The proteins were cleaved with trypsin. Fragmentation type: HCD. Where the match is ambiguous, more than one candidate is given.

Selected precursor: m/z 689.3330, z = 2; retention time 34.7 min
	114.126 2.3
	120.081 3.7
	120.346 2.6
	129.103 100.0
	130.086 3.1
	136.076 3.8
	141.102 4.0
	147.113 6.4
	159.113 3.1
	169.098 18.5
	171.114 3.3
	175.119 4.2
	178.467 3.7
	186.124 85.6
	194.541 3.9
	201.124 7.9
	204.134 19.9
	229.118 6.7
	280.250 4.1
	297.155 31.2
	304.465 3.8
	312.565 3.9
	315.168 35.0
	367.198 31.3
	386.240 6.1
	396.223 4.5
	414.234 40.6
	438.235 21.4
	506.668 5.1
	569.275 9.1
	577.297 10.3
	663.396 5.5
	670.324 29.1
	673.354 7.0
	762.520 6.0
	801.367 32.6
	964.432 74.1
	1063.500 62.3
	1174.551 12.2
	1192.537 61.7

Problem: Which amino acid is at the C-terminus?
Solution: Lysine, symbol K.

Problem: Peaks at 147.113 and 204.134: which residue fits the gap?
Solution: Observed 57.021, residue mass 57.021, matched to glycine (G).

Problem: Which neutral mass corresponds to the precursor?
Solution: Neutral mass: 1376.651 Da; formula: (m/z − 1.00728) × 2.

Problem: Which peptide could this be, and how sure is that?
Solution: GKEVYMTMAYGK
Assignment confidence: almost certain, 99%
Alternatives: none

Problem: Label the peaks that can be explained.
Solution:
ion	m/z
y1	147.113
y2	204.134
y3	367.198
y4	438.235
y5	569.275
y6	670.324
y7	801.367
y8	964.432
y9	1063.500
y10	1192.537
b2	186.124
b3	315.168
b4	414.234
b5	577.297
y1-H2O	129.103
y1-NH3	130.086
b2-NH3	169.098
b3-H2O	297.155
b4-H2O	396.223
a4	386.240
int EV-CO	201.124
int EV	229.118
imm Y	136.076

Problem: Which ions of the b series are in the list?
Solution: b2, b3, b4 and b5.

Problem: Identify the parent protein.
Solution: UDP-N-acetylglucosamine transferase subunit ALG13 (ALG13, Q9NP73), residues 595 to 606.